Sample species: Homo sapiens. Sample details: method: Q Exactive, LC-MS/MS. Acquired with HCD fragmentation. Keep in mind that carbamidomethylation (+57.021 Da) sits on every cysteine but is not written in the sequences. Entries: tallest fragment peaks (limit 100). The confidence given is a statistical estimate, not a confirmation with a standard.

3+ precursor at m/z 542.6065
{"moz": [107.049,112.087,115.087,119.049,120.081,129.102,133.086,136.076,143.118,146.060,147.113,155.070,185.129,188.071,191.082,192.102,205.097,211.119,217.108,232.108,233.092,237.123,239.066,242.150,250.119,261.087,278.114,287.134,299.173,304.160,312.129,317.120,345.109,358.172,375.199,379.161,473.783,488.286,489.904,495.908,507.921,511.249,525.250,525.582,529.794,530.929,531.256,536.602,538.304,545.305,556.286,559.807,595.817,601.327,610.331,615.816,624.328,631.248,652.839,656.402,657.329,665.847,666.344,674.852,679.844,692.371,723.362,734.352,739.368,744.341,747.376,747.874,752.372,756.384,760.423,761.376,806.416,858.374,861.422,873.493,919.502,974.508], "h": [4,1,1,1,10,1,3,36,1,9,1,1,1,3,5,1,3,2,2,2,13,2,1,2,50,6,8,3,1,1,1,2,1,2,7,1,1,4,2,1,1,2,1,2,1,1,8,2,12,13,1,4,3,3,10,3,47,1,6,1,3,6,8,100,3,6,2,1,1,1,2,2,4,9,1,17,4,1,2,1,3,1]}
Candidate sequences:
* NYTGDRLNFGLARE: high
Modified residues: none
Calculated mass: 1624.7958 Da
Precursor mass error: +1.2 ppm
Intensity explained: 71%
Bond coverage: 12 of 13
Source protein: Triokinase/FMN cyclase (TKFC, Q3LXA3)
Protein positions: 110-123
Protein's organism: Homo sapiens
Precursor neutral mass: 1624.798 Da
Stretches of unproven order: R13-E14
Labelled peaks: immonium R-NH3 at 112.087, immonium F at 120.081, immonium Y at 136.076, internal-LA at 185.129, internal-FG at 205.097, internal-GLA at 242.150, a2 at 250.119, b2-NH3 at 261.087, b2 at 278.114, y2-NH3 at 287.134, y2 at 304.160, y3-NH3 at 358.172, y3 at 375.199, b3 at 379.161, y4 at 488.286, y9-NH3++ at 529.794, parent-H2O+++ at 536.602, y9++ at 538.304, y5 at 545.305, y10++ at 595.817, y11-NH3++ at 615.816, y11++ at 624.328, y12-H2O++ at 665.847, y12-NH3++ at 666.344, y12++ at 674.852, y6 at 692.371, y13-H2O++ at 747.376, y13-NH3++ at 747.874, y13++ at 756.384, y7 at 806.416, y8 at 919.502